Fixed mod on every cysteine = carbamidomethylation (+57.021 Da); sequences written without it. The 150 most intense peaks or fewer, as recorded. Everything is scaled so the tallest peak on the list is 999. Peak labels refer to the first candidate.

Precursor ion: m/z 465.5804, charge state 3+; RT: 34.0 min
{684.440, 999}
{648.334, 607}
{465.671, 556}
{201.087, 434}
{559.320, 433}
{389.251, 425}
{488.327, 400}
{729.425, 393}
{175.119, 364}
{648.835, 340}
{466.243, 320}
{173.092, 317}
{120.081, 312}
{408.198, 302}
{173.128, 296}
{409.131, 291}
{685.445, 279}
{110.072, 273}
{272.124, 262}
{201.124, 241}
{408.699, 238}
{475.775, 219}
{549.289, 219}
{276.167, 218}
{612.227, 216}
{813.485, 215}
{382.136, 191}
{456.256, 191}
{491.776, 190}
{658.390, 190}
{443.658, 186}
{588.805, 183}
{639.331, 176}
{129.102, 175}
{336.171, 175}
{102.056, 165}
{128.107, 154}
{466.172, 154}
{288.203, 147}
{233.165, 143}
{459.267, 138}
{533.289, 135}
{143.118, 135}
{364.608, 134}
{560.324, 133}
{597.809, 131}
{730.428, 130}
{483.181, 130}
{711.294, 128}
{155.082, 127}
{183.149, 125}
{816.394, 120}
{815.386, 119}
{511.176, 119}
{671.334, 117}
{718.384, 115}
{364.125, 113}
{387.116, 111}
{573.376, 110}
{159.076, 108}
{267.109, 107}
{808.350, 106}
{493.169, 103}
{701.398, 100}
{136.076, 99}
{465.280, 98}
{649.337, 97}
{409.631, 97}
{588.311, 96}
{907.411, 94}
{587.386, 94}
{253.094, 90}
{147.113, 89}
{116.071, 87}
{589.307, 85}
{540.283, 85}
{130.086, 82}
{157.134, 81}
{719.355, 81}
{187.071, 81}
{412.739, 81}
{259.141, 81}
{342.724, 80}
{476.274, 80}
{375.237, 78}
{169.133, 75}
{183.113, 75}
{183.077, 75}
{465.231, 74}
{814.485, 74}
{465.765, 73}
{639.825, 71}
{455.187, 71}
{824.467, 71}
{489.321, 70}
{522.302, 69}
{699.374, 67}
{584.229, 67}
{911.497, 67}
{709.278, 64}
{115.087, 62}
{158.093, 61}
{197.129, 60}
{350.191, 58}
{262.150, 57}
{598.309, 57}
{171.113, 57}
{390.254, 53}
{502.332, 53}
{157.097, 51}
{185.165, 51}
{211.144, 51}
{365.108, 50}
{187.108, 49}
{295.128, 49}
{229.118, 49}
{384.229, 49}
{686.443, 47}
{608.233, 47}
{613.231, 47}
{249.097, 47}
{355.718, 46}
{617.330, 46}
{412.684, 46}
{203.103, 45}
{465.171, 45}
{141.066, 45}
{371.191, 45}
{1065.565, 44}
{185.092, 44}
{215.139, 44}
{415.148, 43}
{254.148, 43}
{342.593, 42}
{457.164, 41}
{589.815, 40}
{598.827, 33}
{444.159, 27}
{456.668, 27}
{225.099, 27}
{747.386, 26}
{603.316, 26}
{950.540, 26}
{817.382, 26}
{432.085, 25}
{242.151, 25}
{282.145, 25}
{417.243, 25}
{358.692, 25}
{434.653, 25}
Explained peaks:
- 175.119: y1
- 276.167: y2
- 389.251: y3
- 587.386: y5
- 684.440: y6
- 342.724: y6^2+
- 813.485: y7
- 950.540: y8
- 475.775: y8^2+
- 1065.565: y9
- 533.289: y9^2+
- 597.809: y10^2+
- 648.334: y11^2+
- 201.124: b2
- 711.294: b6
- 808.350: b7
- 907.411: b8
- 158.093: y1-17
- 259.141: y2-17
- 588.805: y10-18^2+
- 639.331: y11-18^2+
- 639.825: y11-17^2+
- 183.113: b2-18
- 173.128: a2
- 364.125: int(EDH-18)
- 382.136: int(EDH)
- 483.181: int(TEDH)
- 511.176: int(EDHE)
- 102.056: imm. E
- 110.072: imm. H
- 390.254: y3 13C
- 476.274: y8^2+ 13C
- 589.307: y10-18^2+ 13C
- 598.309: y10^2+ 13C
- 648.835: y11^2+ 13C
- 649.337: y11^2+ 13C2
- 685.445: y6 13C
- 686.443: y6 13C2
- 814.485: y7 13C
Peptide candidates:
1. VTEDHEPVVITR (confidence 0.99)
Mods: none
Elemental formula: C60H99N17O21
Theoretical neutral mass: 1393.7201 Da
Error: -0.6 ppm
Backbone bonds with an ion: 11 of 11
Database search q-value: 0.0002
Precursor neutral mass: 1393.719 Da
Order taken from the database: none

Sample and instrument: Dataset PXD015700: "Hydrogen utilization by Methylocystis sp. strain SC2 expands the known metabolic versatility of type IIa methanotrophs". In terms of species, the sample is from Methylocystis hydrogenophila. The sample: strain: SC2; material: cells. Proteins were subjected to digestion with trypsin. The spectra were recorded on Q Exactive.